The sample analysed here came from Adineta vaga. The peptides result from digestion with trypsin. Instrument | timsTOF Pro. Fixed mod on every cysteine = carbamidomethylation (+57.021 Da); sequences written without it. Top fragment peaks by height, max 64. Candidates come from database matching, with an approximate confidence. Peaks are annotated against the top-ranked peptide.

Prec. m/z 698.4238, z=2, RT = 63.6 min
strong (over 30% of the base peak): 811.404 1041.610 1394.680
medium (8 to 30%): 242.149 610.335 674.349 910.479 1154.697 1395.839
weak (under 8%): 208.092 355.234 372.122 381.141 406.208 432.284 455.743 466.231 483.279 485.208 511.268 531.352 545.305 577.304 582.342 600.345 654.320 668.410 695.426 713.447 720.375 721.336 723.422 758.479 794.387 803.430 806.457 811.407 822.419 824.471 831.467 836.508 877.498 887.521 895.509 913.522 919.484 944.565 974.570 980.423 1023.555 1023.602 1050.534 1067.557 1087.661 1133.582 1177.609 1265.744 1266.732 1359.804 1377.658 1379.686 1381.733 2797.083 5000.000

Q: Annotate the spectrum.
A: 432.284 y4, 531.352 y5 +V, 668.410 y6 +H, 831.467 y7 +Y, 944.565 y8 +L, 1041.610 y9 +P, 1154.697 y10 +I, 242.149 b2 +IQ, 355.234 b3 +I, 1023.602 y9-H2O, 1395.839 parent, 511.268 internal PLYH, 610.335 internal PLYHV, 723.422 internal PLYHVL

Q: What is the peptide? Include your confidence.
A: IQIPLYHVLTAK (almost certain, 99%)

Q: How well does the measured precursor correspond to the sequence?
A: The m/z calculates to 698.4216, so the error is +3.2 ppm.

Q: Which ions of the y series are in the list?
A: y4, y5, y6, y7, y8, y9 and y10.

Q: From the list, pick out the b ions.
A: b2 and b3.

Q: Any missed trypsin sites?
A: Missed cleavages: none.